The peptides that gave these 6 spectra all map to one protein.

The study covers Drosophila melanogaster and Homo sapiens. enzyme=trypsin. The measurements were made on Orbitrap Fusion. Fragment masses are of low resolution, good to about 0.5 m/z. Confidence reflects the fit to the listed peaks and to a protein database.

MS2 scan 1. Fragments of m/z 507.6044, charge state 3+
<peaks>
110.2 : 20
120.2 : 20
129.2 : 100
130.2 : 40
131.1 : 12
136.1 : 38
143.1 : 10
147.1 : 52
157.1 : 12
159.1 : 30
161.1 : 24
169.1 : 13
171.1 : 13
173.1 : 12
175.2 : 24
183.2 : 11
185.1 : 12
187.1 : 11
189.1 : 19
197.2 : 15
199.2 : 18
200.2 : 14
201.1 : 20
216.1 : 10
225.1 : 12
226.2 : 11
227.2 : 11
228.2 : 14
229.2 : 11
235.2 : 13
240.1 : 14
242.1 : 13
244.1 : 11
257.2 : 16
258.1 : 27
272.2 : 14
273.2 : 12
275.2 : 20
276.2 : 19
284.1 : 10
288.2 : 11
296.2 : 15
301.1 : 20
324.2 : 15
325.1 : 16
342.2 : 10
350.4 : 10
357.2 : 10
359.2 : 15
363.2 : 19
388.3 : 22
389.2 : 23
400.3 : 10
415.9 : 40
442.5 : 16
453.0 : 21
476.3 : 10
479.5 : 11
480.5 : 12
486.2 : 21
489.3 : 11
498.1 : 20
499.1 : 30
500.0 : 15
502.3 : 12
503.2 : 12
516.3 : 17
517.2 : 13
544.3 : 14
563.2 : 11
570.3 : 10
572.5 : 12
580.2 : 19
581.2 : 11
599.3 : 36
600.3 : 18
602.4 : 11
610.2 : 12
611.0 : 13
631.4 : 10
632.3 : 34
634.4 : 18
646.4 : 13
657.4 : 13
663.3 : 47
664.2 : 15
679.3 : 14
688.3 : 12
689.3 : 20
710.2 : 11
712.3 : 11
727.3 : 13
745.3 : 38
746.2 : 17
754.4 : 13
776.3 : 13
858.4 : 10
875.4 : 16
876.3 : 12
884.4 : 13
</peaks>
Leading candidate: TSAKEDLLM[+15.9949]QIQK
Confidence in the match: 99%
Fragment ions: [(129.2, "y1-H2O"), (147.1, "y1"), (161.1, "a2"), (189.1, "b2"), (275.2, "y2"), (388.3, "y3 or b4"), (503.2, "b9^2 or y8^2"), (516.3, "y4"), (631.4, "y10^2"), (632.3, "b6"), (663.3, "y5"), (664.2, "y5+i"), (745.3, "b7"), (746.2, "b7+i"), (776.3, "y6"), (858.4, "b8")]

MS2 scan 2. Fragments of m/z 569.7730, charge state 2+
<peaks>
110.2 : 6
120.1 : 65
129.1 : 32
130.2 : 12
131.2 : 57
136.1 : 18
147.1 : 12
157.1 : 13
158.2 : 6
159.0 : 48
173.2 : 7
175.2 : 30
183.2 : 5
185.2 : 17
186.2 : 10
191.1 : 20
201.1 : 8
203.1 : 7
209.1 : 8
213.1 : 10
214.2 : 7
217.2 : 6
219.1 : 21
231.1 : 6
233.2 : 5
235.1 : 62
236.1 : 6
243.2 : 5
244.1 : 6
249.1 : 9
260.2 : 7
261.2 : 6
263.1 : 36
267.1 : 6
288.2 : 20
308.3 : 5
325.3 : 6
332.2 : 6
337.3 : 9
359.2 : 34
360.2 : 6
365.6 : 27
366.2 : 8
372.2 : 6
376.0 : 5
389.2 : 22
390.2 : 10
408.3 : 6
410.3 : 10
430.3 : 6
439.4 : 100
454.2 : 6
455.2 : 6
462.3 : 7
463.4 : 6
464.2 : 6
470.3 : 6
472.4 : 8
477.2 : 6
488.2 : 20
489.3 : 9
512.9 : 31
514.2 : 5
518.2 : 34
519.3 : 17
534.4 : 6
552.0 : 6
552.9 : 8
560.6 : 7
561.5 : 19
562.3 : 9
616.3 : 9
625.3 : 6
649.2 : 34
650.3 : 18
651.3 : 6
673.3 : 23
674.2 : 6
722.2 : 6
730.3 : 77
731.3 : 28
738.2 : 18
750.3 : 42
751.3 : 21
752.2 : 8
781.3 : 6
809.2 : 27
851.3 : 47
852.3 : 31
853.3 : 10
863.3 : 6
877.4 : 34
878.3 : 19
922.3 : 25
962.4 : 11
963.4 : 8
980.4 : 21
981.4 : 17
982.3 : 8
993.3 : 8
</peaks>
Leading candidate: SAETTMETLR
Confidence in the match: 99%
Fragment ions: [(157.1, "y1-H2O"), (159.0, "b2"), (175.2, "y1"), (260.2, "a3"), (288.2, "y2"), (325.3, "y5^2"), (372.2, "y3-NH3"), (389.2, "y3 or b4"), (518.2, "y4"), (649.2, "y5"), (650.3, "y5+i"), (722.2, "a7"), (750.3, "y6"), (751.3, "y6+i"), (851.3, "y7 or b8"), (962.4, "y8-H2O"), (980.4, "y8")]

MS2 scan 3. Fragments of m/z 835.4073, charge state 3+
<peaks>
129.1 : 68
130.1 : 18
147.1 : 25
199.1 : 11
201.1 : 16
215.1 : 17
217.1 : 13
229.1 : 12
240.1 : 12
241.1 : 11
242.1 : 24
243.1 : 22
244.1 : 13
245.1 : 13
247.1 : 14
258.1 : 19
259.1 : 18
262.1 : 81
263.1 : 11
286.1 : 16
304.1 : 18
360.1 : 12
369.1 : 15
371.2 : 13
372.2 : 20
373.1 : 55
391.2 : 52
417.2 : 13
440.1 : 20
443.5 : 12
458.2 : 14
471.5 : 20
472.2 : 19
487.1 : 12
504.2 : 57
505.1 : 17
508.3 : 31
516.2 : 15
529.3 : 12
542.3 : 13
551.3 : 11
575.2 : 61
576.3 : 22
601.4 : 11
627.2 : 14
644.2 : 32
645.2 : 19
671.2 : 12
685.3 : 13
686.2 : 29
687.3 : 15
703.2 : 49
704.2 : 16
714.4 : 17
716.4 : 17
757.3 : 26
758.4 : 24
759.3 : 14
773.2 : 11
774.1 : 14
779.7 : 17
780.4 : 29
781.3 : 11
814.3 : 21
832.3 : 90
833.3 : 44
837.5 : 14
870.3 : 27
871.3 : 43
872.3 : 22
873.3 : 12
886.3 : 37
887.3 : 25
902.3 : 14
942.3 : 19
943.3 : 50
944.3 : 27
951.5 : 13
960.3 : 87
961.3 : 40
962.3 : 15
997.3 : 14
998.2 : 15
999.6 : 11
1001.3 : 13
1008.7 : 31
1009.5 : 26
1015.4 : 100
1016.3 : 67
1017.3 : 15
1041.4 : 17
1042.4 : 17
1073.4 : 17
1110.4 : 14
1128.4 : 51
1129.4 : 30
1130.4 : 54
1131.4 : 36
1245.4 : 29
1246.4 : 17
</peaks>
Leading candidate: IKSEADLEEIMDGLQEQALEDK
Confidence in the match: 99%
Fragment ions: [(147.1, "y1"), (242.1, "b2"), (262.1, "y2"), (391.2, "y3"), (440.1, "b4-H2O"), (458.2, "b4"), (487.1, "y4-NH3"), (504.2, "y4"), (505.1, "y4+i"), (508.3, "b9^2"), (529.3, "b5"), (575.2, "y5"), (576.3, "y5+i"), (644.2, "b6"), (685.3, "y6-H2O"), (686.2, "y6-NH3"), (687.3, "y6-NH3+i"), (703.2, "y6"), (704.2, "y6+i"), (716.4, "b13^2"), (757.3, "b7"), (773.2, "b14^2"), (814.3, "y7-H2O"), (832.3, "y7"), (833.3, "y7+i"), (886.3, "b8"), (887.3, "b8+i"), (942.3, "y8-H2O"), (943.3, "y8-NH3"), (944.3, "y8-NH3+i"), (960.3, "y8"), (961.3, "y8+i"), (1001.3, "b18^2"), (1015.4, "b9"), (1016.3, "b9+i"), (1073.4, "y9"), (1110.4, "b10-H2O"), (1128.4, "b10"), (1129.4, "b10+i"), (1130.4, "y10"), (1131.4, "y10+i"), (1245.4, "y11"), (1246.4, "y11+i")]

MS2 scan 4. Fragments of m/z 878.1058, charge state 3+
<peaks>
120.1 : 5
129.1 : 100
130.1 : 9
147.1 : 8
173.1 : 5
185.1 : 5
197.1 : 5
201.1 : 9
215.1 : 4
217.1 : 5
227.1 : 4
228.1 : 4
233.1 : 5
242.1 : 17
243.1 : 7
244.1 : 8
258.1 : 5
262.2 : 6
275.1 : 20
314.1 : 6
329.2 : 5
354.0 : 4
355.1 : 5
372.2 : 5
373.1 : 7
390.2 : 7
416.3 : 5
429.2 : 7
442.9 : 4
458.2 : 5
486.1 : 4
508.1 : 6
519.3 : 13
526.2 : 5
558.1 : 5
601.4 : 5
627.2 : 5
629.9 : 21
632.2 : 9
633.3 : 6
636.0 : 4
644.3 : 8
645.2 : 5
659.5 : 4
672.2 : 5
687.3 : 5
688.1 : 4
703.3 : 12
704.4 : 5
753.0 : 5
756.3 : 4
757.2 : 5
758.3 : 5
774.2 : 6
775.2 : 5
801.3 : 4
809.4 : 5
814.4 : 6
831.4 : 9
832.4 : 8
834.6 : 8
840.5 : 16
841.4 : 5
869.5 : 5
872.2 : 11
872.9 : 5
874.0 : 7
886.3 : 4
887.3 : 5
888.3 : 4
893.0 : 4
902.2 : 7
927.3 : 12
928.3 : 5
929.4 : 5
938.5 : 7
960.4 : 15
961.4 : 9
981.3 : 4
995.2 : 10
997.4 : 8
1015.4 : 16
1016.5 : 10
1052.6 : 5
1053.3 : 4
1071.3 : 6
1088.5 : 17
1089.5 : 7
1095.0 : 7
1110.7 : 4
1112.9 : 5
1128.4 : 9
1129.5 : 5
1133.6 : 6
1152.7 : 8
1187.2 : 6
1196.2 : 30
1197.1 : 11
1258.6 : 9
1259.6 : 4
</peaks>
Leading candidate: IKSEADLEEIMDGLQEQALEDKK
Confidence in the match: 99%
Fragment ions: [(129.1, "y1-H2O"), (147.1, "y1"), (242.1, "b2"), (258.1, "y2-NH3"), (275.1, "y2"), (329.2, "b3"), (372.2, "y3-H2O"), (373.1, "y3-NH3"), (390.2, "y3"), (458.2, "b4"), (519.3, "y4"), (627.2, "b6-NH3"), (629.9, "y11^2"), (632.2, "y5"), (644.3, "b6"), (687.3, "y12^2"), (703.3, "y6"), (704.4, "y6+i"), (753.0, "y13^2"), (809.4, "y14^2"), (814.4, "y7-NH3"), (831.4, "y7"), (840.5, "y22^3"), (872.2, "parent-H2O^3"), (874.0, "y15^2"), (886.3, "b8"), (938.5, "y16^2"), (960.4, "y8"), (961.4, "y8+i"), (995.2, "y17^2"), (997.4, "b9-H2O"), (1015.4, "b9"), (1016.5, "b9+i"), (1052.6, "y18^2"), (1088.5, "y9"), (1089.5, "y9+i"), (1128.4, "b10"), (1129.5, "b10+i"), (1152.7, "y20^2"), (1196.2, "y21^2"), (1258.6, "y11")]

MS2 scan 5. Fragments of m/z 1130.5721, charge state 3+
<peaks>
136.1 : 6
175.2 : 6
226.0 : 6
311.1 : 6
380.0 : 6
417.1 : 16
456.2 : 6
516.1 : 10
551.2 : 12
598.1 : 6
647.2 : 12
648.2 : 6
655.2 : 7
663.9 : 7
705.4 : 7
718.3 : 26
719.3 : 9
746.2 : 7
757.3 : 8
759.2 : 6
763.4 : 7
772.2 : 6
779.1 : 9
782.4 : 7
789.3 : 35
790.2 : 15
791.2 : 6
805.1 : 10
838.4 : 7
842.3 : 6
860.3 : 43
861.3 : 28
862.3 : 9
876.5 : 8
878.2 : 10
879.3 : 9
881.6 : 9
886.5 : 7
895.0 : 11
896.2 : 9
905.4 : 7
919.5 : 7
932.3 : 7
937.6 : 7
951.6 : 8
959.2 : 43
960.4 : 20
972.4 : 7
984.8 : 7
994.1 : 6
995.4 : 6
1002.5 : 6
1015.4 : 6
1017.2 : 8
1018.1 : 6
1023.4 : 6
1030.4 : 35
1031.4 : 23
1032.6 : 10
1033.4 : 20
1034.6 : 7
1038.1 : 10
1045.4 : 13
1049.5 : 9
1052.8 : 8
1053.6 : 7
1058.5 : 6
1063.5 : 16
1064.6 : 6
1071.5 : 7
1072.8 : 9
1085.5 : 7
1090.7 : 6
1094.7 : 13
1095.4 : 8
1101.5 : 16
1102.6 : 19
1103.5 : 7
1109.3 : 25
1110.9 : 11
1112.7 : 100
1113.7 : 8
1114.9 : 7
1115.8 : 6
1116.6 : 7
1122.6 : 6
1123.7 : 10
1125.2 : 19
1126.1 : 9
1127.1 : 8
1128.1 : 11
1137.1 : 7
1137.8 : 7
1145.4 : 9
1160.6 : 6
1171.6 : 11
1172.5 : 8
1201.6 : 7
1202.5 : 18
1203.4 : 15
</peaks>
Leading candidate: ILM[+15.9949]PHPQALQYTSEYLTNATAAVAAAMVNQR
Confidence in the match: 98%
Fragment ions: [(136.1, "immonium Y"), (175.2, "y1"), (417.1, "y3"), (516.1, "y4"), (551.2, "y11^2"), (647.2, "y5"), (648.2, "y5+i"), (718.3, "y6"), (719.3, "y6+i"), (772.2, "y7-NH3"), (789.3, "y7"), (790.2, "y7+i"), (842.3, "y8-H2O"), (860.3, "y8"), (861.3, "y8+i"), (895.0, "b15^2"), (951.6, "b16^2"), (959.2, "y9"), (1030.4, "y10"), (1031.4, "y10+i"), (1094.7, "b19^2"), (1101.5, "y11"), (1145.4, "b10 or b20^2"), (1171.6, "b21-H2O^2"), (1202.5, "y12"), (1203.4, "y12+i")]

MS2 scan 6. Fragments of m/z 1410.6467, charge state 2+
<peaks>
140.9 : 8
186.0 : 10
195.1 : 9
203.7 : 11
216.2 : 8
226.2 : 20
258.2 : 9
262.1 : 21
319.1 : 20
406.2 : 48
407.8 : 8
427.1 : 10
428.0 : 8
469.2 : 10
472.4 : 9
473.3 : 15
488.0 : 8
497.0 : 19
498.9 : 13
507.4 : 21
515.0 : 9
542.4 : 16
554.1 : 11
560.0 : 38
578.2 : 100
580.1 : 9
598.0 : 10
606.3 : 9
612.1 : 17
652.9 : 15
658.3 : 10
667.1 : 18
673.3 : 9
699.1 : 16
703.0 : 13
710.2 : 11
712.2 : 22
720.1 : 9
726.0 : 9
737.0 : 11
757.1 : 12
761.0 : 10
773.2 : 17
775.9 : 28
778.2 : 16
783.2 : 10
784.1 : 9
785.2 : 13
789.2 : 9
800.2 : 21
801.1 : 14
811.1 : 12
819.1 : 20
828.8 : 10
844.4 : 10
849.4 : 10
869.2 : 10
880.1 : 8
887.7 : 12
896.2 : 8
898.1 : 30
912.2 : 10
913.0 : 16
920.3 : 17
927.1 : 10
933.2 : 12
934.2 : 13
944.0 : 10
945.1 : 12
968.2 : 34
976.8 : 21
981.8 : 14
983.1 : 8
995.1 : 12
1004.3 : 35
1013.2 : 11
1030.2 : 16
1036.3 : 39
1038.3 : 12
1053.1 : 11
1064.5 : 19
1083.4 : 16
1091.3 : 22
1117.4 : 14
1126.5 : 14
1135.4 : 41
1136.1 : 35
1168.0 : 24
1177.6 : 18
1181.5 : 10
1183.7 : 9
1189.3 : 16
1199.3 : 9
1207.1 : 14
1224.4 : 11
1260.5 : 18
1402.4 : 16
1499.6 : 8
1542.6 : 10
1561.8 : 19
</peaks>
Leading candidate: ASTGGDDSGANAGGAAPGSLAATNASIATSGDK
Confidence in the match: 99%
Fragment ions: [(140.9, "b2-H2O"), (262.1, "y2"), (319.1, "y3"), (406.2, "y4"), (507.4, "y5"), (578.2, "y6"), (673.3, "b8-H2O or y7-H2O"), (778.2, "y8"), (819.1, "b10"), (849.4, "y9"), (933.2, "b11"), (1004.3, "b12"), (1064.5, "y11"), (1135.4, "y12"), (1189.3, "b15"), (1260.5, "b16")]

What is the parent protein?
Smrter, isoform G (Smr, M9PGZ8, Drosophila melanogaster).